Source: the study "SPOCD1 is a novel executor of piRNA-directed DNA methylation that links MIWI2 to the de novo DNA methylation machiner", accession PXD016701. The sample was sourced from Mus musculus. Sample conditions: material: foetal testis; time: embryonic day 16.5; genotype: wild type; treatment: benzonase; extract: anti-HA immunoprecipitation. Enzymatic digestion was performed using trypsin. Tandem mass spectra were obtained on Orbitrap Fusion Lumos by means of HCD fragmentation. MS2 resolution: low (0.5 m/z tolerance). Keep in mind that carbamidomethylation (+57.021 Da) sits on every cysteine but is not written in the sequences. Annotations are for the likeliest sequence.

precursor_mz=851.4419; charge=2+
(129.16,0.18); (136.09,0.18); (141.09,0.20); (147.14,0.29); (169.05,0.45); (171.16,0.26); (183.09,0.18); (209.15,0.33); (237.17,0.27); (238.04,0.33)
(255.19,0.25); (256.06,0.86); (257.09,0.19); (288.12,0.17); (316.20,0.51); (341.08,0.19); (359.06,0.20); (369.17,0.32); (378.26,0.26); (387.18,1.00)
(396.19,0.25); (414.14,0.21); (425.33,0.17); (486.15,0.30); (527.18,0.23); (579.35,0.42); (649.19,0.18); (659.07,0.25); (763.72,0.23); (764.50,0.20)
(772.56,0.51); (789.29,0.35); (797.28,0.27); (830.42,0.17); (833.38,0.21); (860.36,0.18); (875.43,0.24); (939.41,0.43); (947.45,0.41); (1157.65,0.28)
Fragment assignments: y1 147.14 | y7 789.29 | y8 860.36 | y9 947.45 | y11 1157.65 | y11 2+ 579.35 | y15 2+ 772.56 | b3 256.06 | b5 414.14 | y1-H2O 129.16 | b2-H2O 141.09 | b3-H2O 238.04 | b5-H2O 396.19 | b6-H2O 527.18
ID: SAPASMPISAGELETLK
ID confidence: 99%
Elemental formula: C73H124N18O26S
Theoretical neutral mass: 1700.8655 Da
Error: +2.2 ppm
Bonds covered: 8 of 16
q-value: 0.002
Precursor neutral mass: 1700.869 Da
Residues the ladder does not order: S1-A2, A4-S5, P7-I8, G11-L16